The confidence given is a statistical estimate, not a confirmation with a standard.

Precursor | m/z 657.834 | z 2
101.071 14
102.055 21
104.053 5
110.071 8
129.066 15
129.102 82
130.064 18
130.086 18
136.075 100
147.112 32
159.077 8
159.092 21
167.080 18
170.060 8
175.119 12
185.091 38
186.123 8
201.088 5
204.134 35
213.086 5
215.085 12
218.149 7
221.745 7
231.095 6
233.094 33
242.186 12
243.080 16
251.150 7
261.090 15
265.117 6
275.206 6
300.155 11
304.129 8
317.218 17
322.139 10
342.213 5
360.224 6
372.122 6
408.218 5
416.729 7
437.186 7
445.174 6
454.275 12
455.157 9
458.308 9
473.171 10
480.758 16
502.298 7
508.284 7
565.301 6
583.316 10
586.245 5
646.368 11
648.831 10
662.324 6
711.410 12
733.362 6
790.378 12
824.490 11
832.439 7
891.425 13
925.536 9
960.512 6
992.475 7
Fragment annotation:
147.11: y1 +K
204.13: y2 +G
317.22: y3 +L
454.28: y4 +H
583.32: y5 +E
711.41: y6 +K
824.49: y7 +L
925.54: y8 +T
261.09: b2 +EM
129.10: y1-H2O
130.09: y1-NH3
186.12: y2-H2O
565.30: y5-H2O
243.08: b2-H2O
372.12: b3-H2O
473.17: b4-H2O
586.25: b5-H2O
102.06: a1
233.09: a2
648.83: precursor-H2O++
508.28: internal LKEH
104.05: immonium M
110.07: immonium H
Hits: {"EMETLKEHLGK": "99%"}
PTMs: none | Elemental formula: C56H95N15O19S | Monoisotopic mass: 1313.6649 Da | Cleavages seen: 9 of 10 | Taxon: Nitrospira moscoviensis | Precursor neutral mass: 1313.653 Da | Residues whose order the peaks leave open: E1-M2
Another precursor seems to contribute: TGYTTGAC(cam)AAAAAK, 2+, precursor 657.31. Ions: b2 159.08, y2 218.15, b3 322.14, y4 360.22, y6 502.30, y7 662.32, y8 733.36, y9 790.38, y10 891.43, y11 992.48

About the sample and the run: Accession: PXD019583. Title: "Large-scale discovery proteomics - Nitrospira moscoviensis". Organism of origin: Nitrospira moscoviensis. Sample conditions: run type: fraction series; strain: M-1; genome: NZ_CP011801.1; material: cells; medium: NOB mineral salts medium with nitrite; setting: membrane bioreactor, steady state; extract: soluble protein fraction, high pH reversed-phase fractionated; fraction: high pH fraction 3. The protease here was trypsin. Recorded on Q Exactive.